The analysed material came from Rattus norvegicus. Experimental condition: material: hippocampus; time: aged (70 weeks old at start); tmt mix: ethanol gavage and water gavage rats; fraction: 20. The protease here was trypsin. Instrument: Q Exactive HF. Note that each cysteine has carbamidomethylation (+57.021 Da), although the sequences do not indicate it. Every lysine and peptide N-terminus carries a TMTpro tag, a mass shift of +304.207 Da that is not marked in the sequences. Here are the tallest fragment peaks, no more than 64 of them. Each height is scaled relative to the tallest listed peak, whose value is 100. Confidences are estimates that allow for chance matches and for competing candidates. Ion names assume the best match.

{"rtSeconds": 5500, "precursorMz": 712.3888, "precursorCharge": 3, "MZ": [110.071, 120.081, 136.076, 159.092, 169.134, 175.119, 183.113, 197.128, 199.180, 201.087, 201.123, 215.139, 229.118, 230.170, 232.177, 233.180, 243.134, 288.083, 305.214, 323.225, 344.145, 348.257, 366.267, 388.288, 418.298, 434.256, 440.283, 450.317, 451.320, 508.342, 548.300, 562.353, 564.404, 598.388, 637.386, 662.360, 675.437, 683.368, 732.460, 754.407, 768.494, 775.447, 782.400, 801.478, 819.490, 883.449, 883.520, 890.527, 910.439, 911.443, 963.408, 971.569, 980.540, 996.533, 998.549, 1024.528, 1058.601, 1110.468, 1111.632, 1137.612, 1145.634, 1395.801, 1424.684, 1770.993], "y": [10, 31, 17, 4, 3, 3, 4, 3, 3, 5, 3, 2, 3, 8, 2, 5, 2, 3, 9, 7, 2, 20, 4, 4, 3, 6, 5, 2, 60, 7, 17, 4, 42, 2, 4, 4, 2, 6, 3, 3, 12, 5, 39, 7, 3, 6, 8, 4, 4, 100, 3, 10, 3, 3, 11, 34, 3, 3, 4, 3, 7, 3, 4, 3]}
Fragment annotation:
- 451.320: y1+
- 564.404: y2+
- 768.494: y4+
- 883.520: y5+
- 998.549: y6+
- 1111.632: y7+
- 434.256: b1+
- 548.300: b2+
- 782.400: b4+
- 911.443: b5+
- 1024.528: b6+
- 1137.612: b7+
- 1424.684: b10+
- 980.540: y6-H2O+
- 683.368: a3+
- 754.407: a4+
- 883.449: a5+
- 996.533: a6+
- 201.087: internal-AE
- 201.123: internal-LD-CO
- 215.139: internal-EL-CO
- 229.118: internal-LD
- 243.134: internal-EL
- 288.083: internal-DDG
- 344.145: internal-LDD
- 120.081: imm(F)
- 136.076: imm(Y)
- 305.214: tag ion
Best hit: ENYAELLDDGFLK (near certain, 99%)
Chemical formula: C85[13C]14H153N17[15N]4O30
Monoisotopic mass: 2134.1443 Da
Intensity explained: 72%
Precursor neutral mass: 2134.145 Da